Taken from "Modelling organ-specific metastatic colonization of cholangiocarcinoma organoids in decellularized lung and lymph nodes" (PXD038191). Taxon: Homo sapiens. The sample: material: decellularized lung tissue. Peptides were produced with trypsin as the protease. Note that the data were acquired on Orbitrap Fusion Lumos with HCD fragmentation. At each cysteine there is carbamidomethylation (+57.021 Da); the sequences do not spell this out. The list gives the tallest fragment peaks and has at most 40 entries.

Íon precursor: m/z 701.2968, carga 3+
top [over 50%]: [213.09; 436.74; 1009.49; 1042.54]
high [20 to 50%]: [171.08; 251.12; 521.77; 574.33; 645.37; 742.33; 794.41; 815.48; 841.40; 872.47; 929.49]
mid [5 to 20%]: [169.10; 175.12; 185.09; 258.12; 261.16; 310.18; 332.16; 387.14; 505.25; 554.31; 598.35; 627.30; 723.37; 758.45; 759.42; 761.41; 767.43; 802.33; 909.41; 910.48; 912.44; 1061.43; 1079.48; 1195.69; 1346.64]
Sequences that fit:
* AWGTPCEMCPAVN(+0.98)TSEYK (90%)
PTMs: deamidation on N13
Molecular formula: C89H132N22O31S3
Monoisotopic mass: 2100.8591 Da
Intensity explained: 20%
Cleavages seen: 8 of 17
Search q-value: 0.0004
Protein: Fibrillin-1 (FBN1, P35555)
Residues: 1569-1586
Observed mass: 2100.869 Da
Residues the ladder does not order: A1-W2, G3-E7, M8-C9, T14-E16, Y17-K18
Ion assignments: y2 +YK 310.18; y5 +TSE 627.30; y6 +N(+0.98) 742.33; y7 +V 841.40; y8 +A 912.44; y9 +P 1009.49; y9 2+ 505.25; b2 +AW 258.12; b7 802.33